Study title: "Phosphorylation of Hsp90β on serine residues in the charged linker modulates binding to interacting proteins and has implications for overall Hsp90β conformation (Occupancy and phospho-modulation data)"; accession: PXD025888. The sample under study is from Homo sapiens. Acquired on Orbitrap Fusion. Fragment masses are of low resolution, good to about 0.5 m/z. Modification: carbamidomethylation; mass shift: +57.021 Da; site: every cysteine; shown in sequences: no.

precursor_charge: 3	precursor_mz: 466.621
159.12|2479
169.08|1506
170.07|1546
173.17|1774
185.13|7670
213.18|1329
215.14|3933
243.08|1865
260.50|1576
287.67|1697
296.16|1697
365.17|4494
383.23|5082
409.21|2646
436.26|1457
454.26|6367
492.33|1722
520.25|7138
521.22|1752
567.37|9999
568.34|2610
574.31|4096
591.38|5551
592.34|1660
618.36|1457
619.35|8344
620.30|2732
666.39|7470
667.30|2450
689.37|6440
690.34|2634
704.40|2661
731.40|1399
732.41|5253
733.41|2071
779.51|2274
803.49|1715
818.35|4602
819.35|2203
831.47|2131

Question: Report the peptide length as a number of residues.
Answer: A total of 13 residues.

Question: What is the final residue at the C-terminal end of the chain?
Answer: Arginine (R)

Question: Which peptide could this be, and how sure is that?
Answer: {"GR[Label:13C(6)15N(4)]APQVLVLAPTR[Label:13C(6)15N(4)]": "very strong"}

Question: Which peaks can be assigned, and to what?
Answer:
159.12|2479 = ?
169.08|1506 = ?
170.07|1546 = ?
173.17|1774 = ?
185.13|7670 = y1+
213.18|1329 = ?
215.14|3933 = ?
243.08|1865 = ?
260.50|1576 = ?
287.67|1697 = ?
296.16|1697 = ?
365.17|4494 = ?
383.23|5082 = y3+
409.21|2646 = ?
436.26|1457 = y4-H2O+
454.26|6367 = y4+
492.33|1722 = a5+
520.25|7138 = b5+
521.22|1752 = b5+ iso1
567.37|9999 = y5+
568.34|2610 = y5+ iso1
574.31|4096 = ?
591.38|5551 = ?
592.34|1660 = ?
618.36|1457 = ?
619.35|8344 = b6+
620.30|2732 = b6+ iso1
666.39|7470 = y6+
667.30|2450 = y6+ iso1
689.37|6440 = ?
690.34|2634 = ?
704.40|2661 = ?
731.40|1399 = ?
732.41|5253 = b7+
733.41|2071 = b7+ iso1
779.51|2274 = y7+
803.49|1715 = ?
818.35|4602 = ?
819.35|2203 = ?
831.47|2131 = b8+

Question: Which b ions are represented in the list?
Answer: b5, b6, b7 and b8.

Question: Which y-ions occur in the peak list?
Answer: y1, y3, y4, y5, y6 and y7.